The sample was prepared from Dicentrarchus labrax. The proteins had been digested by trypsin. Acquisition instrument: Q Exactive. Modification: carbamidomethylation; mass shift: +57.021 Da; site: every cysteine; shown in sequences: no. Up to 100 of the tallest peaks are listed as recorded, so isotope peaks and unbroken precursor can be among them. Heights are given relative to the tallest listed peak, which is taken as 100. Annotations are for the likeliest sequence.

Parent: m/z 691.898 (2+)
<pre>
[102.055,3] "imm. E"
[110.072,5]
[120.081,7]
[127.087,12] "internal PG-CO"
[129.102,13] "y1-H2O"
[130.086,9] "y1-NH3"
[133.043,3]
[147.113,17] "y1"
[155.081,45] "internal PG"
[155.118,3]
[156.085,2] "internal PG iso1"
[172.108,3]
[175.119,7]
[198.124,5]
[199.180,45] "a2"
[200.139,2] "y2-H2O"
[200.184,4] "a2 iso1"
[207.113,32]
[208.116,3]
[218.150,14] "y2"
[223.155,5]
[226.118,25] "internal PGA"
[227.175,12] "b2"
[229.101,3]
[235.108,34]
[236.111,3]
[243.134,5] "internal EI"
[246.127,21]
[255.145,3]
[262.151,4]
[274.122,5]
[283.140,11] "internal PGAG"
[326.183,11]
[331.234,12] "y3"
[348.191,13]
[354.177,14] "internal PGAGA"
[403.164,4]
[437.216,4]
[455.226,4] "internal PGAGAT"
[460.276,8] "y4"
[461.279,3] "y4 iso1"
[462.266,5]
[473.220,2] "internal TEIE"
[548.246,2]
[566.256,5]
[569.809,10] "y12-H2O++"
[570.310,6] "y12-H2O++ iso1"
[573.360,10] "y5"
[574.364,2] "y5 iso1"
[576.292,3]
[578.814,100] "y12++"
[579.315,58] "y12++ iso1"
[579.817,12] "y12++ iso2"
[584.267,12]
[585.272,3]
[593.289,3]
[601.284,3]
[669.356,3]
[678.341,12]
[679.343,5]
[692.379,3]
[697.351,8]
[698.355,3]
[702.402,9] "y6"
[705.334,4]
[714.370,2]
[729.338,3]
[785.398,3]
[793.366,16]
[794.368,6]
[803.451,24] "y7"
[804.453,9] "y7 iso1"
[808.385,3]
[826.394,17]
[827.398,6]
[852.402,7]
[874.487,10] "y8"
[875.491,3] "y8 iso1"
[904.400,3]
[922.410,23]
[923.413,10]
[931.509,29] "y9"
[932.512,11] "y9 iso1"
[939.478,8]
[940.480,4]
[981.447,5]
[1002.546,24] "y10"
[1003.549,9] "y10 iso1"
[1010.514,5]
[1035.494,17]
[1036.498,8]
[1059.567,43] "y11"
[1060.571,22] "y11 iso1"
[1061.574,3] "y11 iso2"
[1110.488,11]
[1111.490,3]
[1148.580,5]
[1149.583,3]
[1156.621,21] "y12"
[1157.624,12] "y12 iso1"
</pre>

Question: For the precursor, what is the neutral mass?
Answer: 1381.781 Da, which is the difference m/z − 1.00728 multiplied by 2.

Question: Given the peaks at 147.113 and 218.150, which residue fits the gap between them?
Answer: The residue matching the gap of 71.037 is alanine (A), residue mass 71.037.

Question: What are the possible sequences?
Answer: {"LIPGAGATEIELAK": "confident"}